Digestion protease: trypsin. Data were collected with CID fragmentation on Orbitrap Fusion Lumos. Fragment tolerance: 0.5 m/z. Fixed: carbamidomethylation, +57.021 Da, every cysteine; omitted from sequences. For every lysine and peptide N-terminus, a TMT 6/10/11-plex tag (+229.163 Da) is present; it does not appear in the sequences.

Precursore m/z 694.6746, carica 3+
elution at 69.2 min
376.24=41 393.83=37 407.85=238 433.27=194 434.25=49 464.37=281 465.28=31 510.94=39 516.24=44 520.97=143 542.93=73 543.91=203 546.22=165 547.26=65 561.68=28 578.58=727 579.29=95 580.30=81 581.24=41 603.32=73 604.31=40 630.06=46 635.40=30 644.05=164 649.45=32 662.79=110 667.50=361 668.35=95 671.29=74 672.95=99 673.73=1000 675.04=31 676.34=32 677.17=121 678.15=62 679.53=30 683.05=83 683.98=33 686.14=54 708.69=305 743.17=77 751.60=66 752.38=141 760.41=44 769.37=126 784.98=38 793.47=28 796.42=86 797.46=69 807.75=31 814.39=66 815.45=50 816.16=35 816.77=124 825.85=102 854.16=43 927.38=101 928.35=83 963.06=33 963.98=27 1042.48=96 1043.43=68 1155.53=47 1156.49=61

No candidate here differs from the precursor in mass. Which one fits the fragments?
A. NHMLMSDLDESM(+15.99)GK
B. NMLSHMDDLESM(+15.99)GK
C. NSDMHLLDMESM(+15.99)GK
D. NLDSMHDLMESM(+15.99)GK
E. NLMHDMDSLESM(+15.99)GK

Option: C; peptide: NSDMHLLDMESM(+15.99)GK.

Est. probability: 99%
Peak annotations:
y1 376.24
y2 433.27
y3 580.30
y4 667.50
y5 796.42
y7 1042.48
y11(2+) 769.37
b3 546.22
b4 677.17
b5 814.39
b5(2+) 407.85
b7(2+) 520.97
b9(2+) 644.05
b10(2+) 708.69
b12(2+) 825.85
b6(2+) or y6(2+) 464.37
y8(2+) or b8(2+) 578.58
b12-NH3(2+) or b12-H2O(2+) 816.77
y6 or b6 927.38
y2 iso1 434.25
b3 iso1 547.26
y3 iso1 581.24
y4 iso1 668.35
b4 iso1 678.15
y7 iso1 1043.43